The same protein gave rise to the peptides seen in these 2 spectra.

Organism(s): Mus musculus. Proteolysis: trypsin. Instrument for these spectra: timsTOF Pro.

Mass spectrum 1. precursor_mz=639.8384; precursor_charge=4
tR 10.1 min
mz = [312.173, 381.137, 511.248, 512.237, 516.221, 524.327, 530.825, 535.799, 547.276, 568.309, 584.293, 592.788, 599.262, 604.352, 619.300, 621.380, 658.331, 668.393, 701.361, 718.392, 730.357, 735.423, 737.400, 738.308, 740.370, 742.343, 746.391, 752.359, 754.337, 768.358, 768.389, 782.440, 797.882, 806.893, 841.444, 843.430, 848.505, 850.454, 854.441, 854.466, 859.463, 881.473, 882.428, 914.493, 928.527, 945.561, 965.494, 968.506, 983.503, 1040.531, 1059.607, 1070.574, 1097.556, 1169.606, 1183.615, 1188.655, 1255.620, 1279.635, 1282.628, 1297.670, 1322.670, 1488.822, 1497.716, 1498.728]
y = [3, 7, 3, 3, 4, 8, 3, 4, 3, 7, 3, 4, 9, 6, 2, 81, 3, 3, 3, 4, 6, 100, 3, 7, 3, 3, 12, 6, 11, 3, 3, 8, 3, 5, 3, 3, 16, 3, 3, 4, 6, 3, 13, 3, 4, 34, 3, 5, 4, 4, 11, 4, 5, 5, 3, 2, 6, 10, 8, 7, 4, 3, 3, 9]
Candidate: LSEGETIKPVENAENPLNPVIHR, probability 99%
Marked peaks: y_2 = 312.173, PVENA internal = 511.248, b_5 = 516.221, y_4 = 524.327, b_6-18 = 599.262, y_5-17 = 604.352, y_5 = 621.380, y_6-17 = 718.392, b_7 = 730.357, y_6 = 735.423, b_14-18^2 = 740.370, b_15-17^2 = 797.882, y_15-17^2 = 841.444, y_7 = 848.505, y_8-17 = 928.527, y_8 = 945.561, y_9 = 1059.607, y_21-18^2 = 1169.606, b_11 = 1183.615, y_10 = 1188.655, b_12-18 = 1279.635, b_12 = 1297.670, b_14 = 1497.716

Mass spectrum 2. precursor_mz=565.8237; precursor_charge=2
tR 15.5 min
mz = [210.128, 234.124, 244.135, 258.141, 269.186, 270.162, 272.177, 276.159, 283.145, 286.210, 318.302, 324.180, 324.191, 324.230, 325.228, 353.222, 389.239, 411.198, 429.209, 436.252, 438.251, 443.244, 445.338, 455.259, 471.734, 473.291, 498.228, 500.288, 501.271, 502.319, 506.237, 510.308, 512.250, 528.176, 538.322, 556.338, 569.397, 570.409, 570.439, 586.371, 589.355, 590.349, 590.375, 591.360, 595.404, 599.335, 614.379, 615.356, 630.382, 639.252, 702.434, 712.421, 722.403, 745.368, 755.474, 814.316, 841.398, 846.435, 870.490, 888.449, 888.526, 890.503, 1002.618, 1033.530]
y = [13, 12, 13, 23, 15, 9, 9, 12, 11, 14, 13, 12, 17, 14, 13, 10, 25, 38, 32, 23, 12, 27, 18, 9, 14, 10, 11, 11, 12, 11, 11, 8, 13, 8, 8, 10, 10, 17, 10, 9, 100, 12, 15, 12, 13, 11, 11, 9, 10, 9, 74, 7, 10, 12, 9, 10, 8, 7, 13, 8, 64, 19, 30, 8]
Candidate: ELWLSLIEK, probability 99%
Marked peaks: y_2-18 = 258.141, y_2 = 276.159, y_3 = 389.239, b_3-18 = 411.198, b_3 = 429.209, y_7-17^2 = 436.252, LWLS internal = 500.288, y_4 = 502.319, y_5 = 589.355, y_6 = 702.434, y_7 = 888.526

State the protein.
Adenylate kinase 9 (Ak9, G3UYQ4).